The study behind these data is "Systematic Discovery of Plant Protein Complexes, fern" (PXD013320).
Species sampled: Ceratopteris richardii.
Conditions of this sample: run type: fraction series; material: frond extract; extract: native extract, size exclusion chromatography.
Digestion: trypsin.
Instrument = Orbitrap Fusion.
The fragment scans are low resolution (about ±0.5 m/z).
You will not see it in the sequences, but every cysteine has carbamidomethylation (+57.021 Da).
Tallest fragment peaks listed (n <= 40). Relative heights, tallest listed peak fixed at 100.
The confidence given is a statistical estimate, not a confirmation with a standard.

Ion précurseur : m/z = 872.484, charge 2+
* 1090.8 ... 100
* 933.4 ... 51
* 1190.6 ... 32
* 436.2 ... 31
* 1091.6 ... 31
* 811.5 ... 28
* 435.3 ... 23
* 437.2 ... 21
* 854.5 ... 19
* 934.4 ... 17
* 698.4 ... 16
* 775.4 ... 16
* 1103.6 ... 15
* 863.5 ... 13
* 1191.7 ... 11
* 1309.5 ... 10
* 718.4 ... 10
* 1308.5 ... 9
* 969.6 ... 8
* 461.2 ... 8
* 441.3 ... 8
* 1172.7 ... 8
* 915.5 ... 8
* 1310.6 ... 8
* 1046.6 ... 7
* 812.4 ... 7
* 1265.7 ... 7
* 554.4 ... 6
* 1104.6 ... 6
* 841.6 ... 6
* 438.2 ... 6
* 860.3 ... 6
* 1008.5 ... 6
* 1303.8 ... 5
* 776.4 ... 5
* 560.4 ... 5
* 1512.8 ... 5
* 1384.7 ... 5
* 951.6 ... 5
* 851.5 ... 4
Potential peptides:
#1 IDVLISGIGTGGTVTGAGR (99%)
PTMs: none | Monoisotopic mass: 1742.9527 Da | Measured neutral mass: 1742.953 Da
Explained peaks:
* 1090.8 ... 100 ?
* 933.4 ... 51 y11+
* 1190.6 ... 32 y14+
* 436.2 ... 31 ?
* 1091.6 ... 31 ?
* 811.5 ... 28 b8+
* 435.3 ... 23 ?
* 437.2 ... 21 ?
* 854.5 ... 19 ?
* 934.4 ... 17 y11+ 13C
* 698.4 ... 16 b7+
* 775.4 ... 16 y9+
* 1103.6 ... 15 y13+
* 863.5 ... 13 precursor-H2O++
* 1191.7 ... 11 y14+ 13C
* 1309.5 ... 10 ?
* 718.4 ... 10 y8+
* 1308.5 ... 9 ?
* 969.6 ... 8 b10+
* 461.2 ... 8 y5+
* 441.3 ... 8 b4+
* 1172.7 ... 8 y14-H2O+
* 915.5 ... 8 y11-H2O+
* 1310.6 ... 8 ?
* 1046.6 ... 7 y12+
* 812.4 ... 7 b8+ 13C
* 1265.7 ... 7 b14-H2O+
* 554.4 ... 6 b5+
* 1104.6 ... 6 y13+ 13C
* 841.6 ... 6 ?
* 438.2 ... 6 ?
* 860.3 ... 6 ?
* 1008.5 ... 6 b11-H2O+
* 1303.8 ... 5 y15+
* 776.4 ... 5 y9+ 13C
* 560.4 ... 5 y6+
* 1512.8 ... 5 b17+
* 1384.7 ... 5 b15+
* 951.6 ... 5 b10-H2O+
* 851.5 ... 4 b9-NH3+